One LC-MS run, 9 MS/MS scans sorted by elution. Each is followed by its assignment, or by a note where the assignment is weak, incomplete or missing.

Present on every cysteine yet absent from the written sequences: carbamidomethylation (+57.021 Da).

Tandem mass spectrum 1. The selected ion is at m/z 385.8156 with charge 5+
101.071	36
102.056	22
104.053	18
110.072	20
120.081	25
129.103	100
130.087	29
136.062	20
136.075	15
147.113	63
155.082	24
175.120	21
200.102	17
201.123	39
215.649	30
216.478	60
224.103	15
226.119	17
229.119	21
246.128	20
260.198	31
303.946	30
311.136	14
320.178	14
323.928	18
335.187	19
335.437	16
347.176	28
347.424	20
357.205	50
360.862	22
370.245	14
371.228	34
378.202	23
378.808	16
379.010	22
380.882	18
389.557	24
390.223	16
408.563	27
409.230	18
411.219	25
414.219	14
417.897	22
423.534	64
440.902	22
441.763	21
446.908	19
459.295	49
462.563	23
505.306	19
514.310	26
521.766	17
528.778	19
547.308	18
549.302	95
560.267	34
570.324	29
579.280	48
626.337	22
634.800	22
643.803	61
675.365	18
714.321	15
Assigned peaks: 101.07 immonium Q; 102.06 immonium E; 110.07 immonium H; 129.10 y1-H2O; 130.09 y1-NH3; 147.11 y1; 260.20 y2; 357.21 y7-H2O^2; 370.25 y3-H2O; 371.23 y3-NH3; 417.90 b11^3; 446.91 b12^3; 459.30 y4; 549.30 b9^2; 560.27 b4; 570.32 y5-NH3; 626.34 b11^2
Candidate sequences:
- HREHPKVNVPGSQAQLK: strong
Monoisotopic mass: 1924.0391 Da
Error: +1.3 ppm

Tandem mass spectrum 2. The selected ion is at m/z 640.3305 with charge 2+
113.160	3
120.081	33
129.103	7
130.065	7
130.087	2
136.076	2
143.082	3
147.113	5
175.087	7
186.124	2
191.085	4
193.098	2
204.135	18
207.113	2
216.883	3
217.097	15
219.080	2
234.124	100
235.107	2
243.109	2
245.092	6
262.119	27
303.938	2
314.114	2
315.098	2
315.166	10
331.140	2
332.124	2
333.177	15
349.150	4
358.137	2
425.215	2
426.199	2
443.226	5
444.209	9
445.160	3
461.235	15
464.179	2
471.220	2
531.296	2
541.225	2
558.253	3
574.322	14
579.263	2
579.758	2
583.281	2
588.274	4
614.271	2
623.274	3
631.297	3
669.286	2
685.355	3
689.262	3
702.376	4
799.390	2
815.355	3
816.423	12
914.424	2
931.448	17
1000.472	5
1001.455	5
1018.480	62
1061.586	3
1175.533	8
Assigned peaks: 129.10 y1-H2O; 130.09 y1-NH3; 147.11 y1; 191.09 a2; 219.08 b2; 531.30 y9^2; 1061.59 y9
Candidate sequences:
- SMSSLQIKEEK: weak
- KETTTWISEGK: very weak
More than one peptide fits the precursor and some of the fragments.
Probable second peptide in the scan: NFSDNQLQEGK/2 at m/z 640.30, with 204.14 y2; 262.12 b2; 333.18 y3; 349.15 b3; 461.24 y4; 464.18 b4; 574.32 y5; 702.38 y6; 816.42 y7; 931.45 y8; 1018.48 y9

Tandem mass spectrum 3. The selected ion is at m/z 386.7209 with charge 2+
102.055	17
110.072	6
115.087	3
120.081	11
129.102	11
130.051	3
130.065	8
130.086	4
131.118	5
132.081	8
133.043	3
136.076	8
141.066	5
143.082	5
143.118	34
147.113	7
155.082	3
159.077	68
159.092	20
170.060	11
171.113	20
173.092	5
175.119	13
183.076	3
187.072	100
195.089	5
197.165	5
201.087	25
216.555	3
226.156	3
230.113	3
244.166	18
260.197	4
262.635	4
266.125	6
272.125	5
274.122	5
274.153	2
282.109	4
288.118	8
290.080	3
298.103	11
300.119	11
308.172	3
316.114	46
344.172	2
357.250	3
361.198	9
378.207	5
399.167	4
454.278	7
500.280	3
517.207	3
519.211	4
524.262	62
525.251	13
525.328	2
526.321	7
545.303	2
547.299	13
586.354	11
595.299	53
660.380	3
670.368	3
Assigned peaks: 141.07 b2-H2O; 159.08 b2; 175.12 y1; 230.11 b3; 378.21 p-NH3^2
Candidate sequences:
- TGALSAPR: weak

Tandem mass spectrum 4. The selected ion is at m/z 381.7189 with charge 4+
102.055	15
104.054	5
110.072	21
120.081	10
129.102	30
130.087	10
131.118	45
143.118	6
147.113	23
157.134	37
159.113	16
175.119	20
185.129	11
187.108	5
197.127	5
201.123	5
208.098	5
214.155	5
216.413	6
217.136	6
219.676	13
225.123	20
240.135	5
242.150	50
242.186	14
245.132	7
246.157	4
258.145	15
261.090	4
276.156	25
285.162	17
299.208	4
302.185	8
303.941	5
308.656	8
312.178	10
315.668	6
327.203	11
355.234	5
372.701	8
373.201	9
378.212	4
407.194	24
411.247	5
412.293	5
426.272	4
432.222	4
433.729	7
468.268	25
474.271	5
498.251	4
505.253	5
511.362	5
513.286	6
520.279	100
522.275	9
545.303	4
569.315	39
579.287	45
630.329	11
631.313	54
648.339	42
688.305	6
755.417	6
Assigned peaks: 102.06 immonium E; 110.07 immonium H; 175.12 y1; 240.14 VTG-H2O internal; 242.19 b2; 258.15 VTG internal; 276.16 y5-H2O^2; 285.16 y5^2; 299.21 b3; 312.18 y2; 378.21 y7^2; 411.25 y3; 412.29 b4; 433.73 y8-H2O^2; 468.27 y4; 498.25 y9-H2O^2; 511.36 b5; 569.32 y5; 755.42 y7
Candidate sequences:
- IKGIVEESVTGVHR: very strong
Monoisotopic mass: 1522.8467 Da
Error: -0.2 ppm

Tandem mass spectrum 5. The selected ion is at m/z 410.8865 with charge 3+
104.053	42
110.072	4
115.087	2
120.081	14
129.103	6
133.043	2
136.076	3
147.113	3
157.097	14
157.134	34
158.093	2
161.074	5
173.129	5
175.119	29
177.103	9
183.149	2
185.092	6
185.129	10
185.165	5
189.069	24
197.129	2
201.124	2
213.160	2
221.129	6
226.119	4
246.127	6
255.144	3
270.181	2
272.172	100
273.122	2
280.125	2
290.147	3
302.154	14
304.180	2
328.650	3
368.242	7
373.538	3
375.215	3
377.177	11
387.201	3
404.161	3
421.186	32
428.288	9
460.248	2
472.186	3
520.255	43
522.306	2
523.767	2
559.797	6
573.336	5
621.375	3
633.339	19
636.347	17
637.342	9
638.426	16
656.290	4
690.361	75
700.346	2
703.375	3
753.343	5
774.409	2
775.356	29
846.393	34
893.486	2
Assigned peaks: 104.05 immonium M; 120.08 immonium F; 157.13 a2; 158.09 y1-NH3; 175.12 y1; 185.13 b2; 255.14 y2-NH3; 272.17 y2; 375.22 AFR internal; 387.20 y3; 472.19 PQMD internal; 520.26 b9-NH3^2; 523.77 y8^2
Candidate sequences:
- LAFRPQMDPR: strong
Monoisotopic mass: 1229.6339 Da
Error: +3.0 ppm
Probable second peptide in the scan: MGLVMDR/2 at m/z 411.20, with 189.07 b2; 290.15 y2; 302.15 b3; 421.19 y3; 633.34 y5; 690.36 y6

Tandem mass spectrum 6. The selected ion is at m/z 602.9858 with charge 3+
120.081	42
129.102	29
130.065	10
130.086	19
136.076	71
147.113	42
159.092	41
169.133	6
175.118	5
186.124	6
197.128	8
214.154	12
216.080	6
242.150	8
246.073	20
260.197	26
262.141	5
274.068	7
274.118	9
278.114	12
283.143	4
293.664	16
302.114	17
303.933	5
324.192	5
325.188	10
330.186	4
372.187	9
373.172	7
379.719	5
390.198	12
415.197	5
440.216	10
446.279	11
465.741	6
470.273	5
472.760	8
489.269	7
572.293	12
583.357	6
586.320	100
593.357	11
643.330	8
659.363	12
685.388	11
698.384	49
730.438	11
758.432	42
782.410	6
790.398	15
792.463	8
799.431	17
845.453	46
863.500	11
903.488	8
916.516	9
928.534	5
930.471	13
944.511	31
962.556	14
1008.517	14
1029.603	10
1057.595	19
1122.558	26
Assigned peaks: 120.08 immonium F; 129.10 y1-H2O; 130.09 y1-NH3; 136.08 immonium Y; 147.11 y1; 169.13 VP-CO internal; 197.13 VP internal; 262.14 y2; 278.11 YN internal; 293.66 y5^2; 325.19 PVQ internal; 372.19 y3-H2O; 373.17 y3-NH3; 390.20 y3; 440.22 PVQD internal; 470.27 b4; 489.27 y4; 583.36 b5; 586.32 y5; 685.39 y6; 698.38 b6; 782.41 y7-NH3; 799.43 y7; 845.45 b7; 1008.52 b8; 1122.56 b9
Candidate sequences:
- VRDVLDFYNVPVQDK: very strong
Monoisotopic mass: 1805.9312 Da
Error: +2.4 ppm

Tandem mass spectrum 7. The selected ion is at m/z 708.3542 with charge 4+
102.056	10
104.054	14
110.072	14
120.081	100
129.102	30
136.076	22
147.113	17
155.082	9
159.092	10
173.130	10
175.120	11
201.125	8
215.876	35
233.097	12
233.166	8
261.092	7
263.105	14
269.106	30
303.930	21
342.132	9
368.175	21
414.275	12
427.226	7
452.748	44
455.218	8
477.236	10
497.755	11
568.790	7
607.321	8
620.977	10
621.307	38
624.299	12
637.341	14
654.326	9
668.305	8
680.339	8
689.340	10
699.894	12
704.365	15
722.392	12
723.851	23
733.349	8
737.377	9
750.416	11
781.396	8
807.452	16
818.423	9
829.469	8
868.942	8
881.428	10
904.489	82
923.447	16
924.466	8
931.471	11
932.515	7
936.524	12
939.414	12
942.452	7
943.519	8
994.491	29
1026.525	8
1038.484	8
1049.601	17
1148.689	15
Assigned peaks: 110.07 immonium H; 120.08 immonium F; 129.10 y1-H2O; 136.08 immonium Y; 147.11 y1; 155.08 PG internal; 159.09 immonium W; 201.13 y2-NH3; 452.75 y9^2; 497.76 b8^2; 624.30 b5; 637.34 y6; 680.34 b12-H2O^2; 689.34 b12^2; 723.85 b13-H2O^2; 737.38 b6; 750.42 y7; 807.45 y8; 881.43 b16-H2O^2; 904.49 y9; 923.45 b7; 994.49 b8
Candidate sequences:
- HYSHVLWAPNTASVDTFPGLANAYAK: strong
Monoisotopic mass: 2829.3875 Da
Error: +0.1 ppm

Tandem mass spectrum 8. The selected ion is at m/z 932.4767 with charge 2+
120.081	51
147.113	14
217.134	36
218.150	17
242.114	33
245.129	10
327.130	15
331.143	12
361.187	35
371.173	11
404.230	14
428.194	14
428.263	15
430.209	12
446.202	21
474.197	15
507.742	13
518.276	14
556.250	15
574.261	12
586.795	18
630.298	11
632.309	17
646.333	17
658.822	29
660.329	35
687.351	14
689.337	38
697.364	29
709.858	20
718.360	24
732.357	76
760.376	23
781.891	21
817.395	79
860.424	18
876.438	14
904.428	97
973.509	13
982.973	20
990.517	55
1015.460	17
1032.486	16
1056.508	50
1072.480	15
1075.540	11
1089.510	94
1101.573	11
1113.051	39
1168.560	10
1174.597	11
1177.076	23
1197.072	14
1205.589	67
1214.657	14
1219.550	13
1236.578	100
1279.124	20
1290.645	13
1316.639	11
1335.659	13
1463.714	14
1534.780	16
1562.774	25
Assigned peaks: 120.08 immonium F; 428.26 y4; 697.36 y7; 860.42 y8; 973.51 y9; 1101.57 y10; 1214.66 y11
Candidate sequences:
- MGGFGSIIQLYPGDGPVR: strong
Monoisotopic mass: 1862.9349 Da
Error: +2.1 ppm
Probable second peptide in the scan: SGPFGQIFRPDNFVFGQSGAGNNWAK/3 at m/z 933.45, with 147.11 y1; 218.15 y2; 242.11 b3; 404.23 y3; 446.20 b5; 518.28 y4; 574.26 b6; 687.35 b7; 689.34 y6; 760.38 y7; 817.40 y8; 904.43 y9; 990.52 b9; 1032.49 y10; 1089.51 y11; 1236.58 y12; 1316.64 b12; 1463.71 b13; 1562.77 b14

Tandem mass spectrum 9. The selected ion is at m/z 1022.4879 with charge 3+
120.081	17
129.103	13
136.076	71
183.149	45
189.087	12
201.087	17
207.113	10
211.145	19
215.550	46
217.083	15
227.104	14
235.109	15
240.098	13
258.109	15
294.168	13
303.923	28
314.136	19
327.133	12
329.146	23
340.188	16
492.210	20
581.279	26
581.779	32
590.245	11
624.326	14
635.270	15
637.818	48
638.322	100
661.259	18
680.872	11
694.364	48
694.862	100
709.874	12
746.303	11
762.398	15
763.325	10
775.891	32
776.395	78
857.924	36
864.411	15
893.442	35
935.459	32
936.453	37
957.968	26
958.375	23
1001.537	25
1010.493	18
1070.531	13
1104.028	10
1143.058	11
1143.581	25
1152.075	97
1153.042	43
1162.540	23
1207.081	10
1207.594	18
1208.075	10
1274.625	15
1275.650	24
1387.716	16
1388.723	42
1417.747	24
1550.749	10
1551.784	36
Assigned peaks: 120.08 immonium F; 136.08 immonium Y; 635.27 b5; 746.30 b6-NH3; 763.33 b6; 1010.49 y17^2; 1070.53 y8; 1143.06 y19-H2O^2; 1152.08 y19^2; 1207.08 y20-H2O^2; 1207.59 y9; 1417.75 y11
Candidate sequences:
- LDENYQPWGSESELPLHTVFFNTWR: strong
Monoisotopic mass: 3064.4355 Da
Error: +2.1 ppm

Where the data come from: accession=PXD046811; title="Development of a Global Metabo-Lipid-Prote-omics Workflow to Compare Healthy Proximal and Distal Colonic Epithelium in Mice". This sample is of Mus musculus origin. Conditions of this sample: genotype: wild type; health: healthy. The peptides result from digestion with trypsin. Instrument: Q Exactive HF-X; fragmentation: HCD.